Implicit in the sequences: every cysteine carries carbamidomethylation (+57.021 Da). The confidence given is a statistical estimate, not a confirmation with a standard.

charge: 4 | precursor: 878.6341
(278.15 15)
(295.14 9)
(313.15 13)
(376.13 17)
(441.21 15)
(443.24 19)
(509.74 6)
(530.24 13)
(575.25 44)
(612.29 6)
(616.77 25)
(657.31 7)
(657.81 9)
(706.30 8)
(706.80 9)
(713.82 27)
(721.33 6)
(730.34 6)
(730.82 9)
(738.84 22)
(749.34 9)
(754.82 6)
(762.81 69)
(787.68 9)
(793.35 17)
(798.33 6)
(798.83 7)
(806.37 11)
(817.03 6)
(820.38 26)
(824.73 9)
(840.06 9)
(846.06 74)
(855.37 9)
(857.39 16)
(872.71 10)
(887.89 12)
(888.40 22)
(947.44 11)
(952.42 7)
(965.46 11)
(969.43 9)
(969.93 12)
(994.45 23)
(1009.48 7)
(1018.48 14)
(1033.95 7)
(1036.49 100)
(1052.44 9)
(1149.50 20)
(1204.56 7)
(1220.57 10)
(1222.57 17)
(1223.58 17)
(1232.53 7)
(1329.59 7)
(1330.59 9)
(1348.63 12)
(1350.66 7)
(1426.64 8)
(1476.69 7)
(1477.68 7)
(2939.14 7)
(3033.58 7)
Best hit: [-17.0265]-QPPSHPPPGSAPSQQYYNAPPT[+79.9663]PPSM[+15.9949]YDGPGGR
Reliability: 99%
Close rivals: none in contention
Mods: cyclisation to pyroglutamate on the N-terminus, phosphorylation on T22 and oxidation on M26 | Molecular formula: C152H216N41O52PS | Calculated monoisotopic mass: 3510.4976 Da | Precursor error: +2.7 ppm | Bonds covered: 13 of 32
Labelled peaks: b11 1036.49, y14++ 762.81, y11++ 575.25, y14-H3PO4++ 713.82, b16++ 820.38, y12-H3PO4++ 616.77, b19++ 994.45, y17-H3PO4++ isotope 888.40, b15++ 738.84, y11 1149.50, y5 443.24, internal PPT[+79.9663] 376.13, a3 278.15, internal PSQQ 441.21, b11-H2O 1018.48, b5 530.24, internal PSQ 313.15, y18-H3PO4++ isotope 969.93, y17-H3PO4++ 887.89, b14 1348.63, b10 965.46, y16-H3PO4++ 806.37, b10-H2O 947.44, b13 1220.57, y15-H3PO4++ 749.34, y13-H3PO4 isotope 1330.59, y18-H3PO4++ 969.43, y14-CH4SO++ 730.82, internal PSQ-H2O 295.14, y10 1052.44, y14-H3PO4 1426.64, b15 isotope 1477.68, y15++ isotope 798.83, y13-H3PO4 1329.59, y12-H3PO4 1232.53, b15 1476.69, y15++ 798.33, b11-H2O++ 509.74, y7 721.33

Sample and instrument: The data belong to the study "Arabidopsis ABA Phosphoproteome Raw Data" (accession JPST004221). This one is from Arabidopsis thaliana. Conditions of this sample: strain: Col-0; genotype: wild type; material: shoot; treatment: abscisic acid (ABA); dose: 50 µM; time: 90 min; extract: phosphopeptide enrichment (HAMMOC). Enzymatic digestion was performed using trypsin. The fragmentation method was HCD, and the measurements were made on Q Exactive.